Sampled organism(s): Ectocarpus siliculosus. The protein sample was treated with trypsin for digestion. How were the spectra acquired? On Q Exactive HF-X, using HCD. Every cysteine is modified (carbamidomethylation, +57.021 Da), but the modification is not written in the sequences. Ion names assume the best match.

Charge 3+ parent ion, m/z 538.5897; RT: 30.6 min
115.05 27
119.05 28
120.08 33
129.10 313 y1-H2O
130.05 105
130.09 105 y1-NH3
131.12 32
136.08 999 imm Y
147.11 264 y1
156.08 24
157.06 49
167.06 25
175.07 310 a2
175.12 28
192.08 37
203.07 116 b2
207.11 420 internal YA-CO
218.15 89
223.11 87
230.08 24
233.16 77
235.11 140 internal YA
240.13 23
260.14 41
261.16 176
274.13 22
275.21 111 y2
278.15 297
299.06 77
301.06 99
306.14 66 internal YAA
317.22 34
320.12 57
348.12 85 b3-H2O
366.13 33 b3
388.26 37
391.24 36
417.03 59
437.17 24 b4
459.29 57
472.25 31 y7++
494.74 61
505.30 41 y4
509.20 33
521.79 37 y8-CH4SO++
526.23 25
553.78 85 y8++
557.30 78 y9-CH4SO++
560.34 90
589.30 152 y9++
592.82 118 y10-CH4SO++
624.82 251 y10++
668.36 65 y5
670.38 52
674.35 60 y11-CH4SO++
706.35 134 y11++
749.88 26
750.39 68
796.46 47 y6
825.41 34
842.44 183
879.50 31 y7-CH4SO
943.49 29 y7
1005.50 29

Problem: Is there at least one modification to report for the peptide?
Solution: Yes. Reportable: oxidation on M7.

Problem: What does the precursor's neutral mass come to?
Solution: Using (m/z − 1.00728) × 3, the mass is 1612.747 Da.

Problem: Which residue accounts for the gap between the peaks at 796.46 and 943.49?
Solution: Delta = 147.03; match: methionine (M) with oxidation (residue mass 147.04).

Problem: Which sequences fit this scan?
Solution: DSYAAYM[Oxidation]KYTEKK
Match confidence: 99%